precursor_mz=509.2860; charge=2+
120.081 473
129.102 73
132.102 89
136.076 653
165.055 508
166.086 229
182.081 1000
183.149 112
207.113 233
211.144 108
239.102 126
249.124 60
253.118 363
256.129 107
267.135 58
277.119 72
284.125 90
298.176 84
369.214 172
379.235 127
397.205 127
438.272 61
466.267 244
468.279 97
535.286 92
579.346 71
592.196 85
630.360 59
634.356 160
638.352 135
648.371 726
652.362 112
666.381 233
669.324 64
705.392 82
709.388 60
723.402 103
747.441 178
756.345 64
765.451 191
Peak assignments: y1 +Y (182.08), y2 +A (253.12), b2 +IP (211.14), b4 +GT (369.21), b5 +P (466.27), b6 +I (579.35), b7 +S (666.38), b8 +V (765.45), b7-H2O (648.37), b8-H2O (747.44), a2 (183.15), a5 (438.27), internal PGT (256.13), internal PIS (298.18), internal PISVA (468.28), immonium Y (136.08)
Interpretation: IPGTPISVAY - very strong, 99%
Theoretical neutral mass: 1016.5542 Da; Bonds covered: 7 of 9; Protein's organism: Homo sapiens; Observed mass: 1016.557 Da; Stretches of unproven order: I1-P2, G3-T4

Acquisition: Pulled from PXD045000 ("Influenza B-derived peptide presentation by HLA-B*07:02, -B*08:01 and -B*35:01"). Species sampled: Homo sapiens. Sample conditions: strain: C1R.B*35:01; material: B-lymphoblastoid cells; genotype: transfected with HLA-B*35:01; treatment: uninfected; extract: HLA class I peptides immunopurified with W6/32 antibody; fraction: pool 9. Which protease was used? None; the peptides were measured undigested. Measurements were performed with Q Exactive as the instrument.